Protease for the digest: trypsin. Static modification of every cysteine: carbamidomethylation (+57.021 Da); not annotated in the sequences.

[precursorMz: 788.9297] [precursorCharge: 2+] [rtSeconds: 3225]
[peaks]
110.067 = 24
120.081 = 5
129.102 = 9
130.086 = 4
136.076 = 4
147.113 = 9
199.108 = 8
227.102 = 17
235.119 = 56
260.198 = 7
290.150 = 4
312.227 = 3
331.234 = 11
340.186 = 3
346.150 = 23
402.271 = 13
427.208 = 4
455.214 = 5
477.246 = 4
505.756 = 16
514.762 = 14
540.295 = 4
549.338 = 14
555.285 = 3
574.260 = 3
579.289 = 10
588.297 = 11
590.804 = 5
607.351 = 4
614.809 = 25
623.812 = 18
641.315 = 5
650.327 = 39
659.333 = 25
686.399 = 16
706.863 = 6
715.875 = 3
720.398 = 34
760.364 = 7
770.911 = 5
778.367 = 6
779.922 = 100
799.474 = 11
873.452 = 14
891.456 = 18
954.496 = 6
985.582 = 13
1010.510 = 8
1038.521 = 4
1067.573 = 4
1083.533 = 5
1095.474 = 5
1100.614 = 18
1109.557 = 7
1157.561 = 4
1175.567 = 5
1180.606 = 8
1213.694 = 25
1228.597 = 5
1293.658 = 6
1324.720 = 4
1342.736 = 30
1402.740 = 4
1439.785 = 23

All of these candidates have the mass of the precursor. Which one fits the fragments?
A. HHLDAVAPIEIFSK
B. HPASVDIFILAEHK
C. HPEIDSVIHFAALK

C; HPEIDSVIHFAALK.

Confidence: 0.99
Explained peaks: prec-18^2 779.922; b2 235.119; b12-18^2 650.327; y13^2 720.398; y12 1342.736; y11 1213.694; b11-18^2 614.809; b12^2 659.333; y13 1439.785; b3-18 346.150; b8 891.456; y10 1100.614; b11^2 623.812; int PE 227.102; b9-18^2 505.756; y6 686.399; y5 549.338; b9^2 514.762; b8-18 873.452; y9 985.582; y4 402.271; b10^2 588.297; y3 331.234; y7 799.474; b10-18^2 579.289; y1-18 129.102; y1 147.113; b9-18 1010.510; int PE-28 199.108; y2 260.198; b7-18 760.364; b7 778.367; b13-18^2 706.863; int PEID 455.214; Imm-F 120.081; int PEIDSV 641.315; b4 477.246; y11^2 607.351; y1-17 130.086; int FAA 290.150; y12-18 1324.720; int HFAA 427.208; int PEI 340.186; b13^2 715.875; b5-18 574.260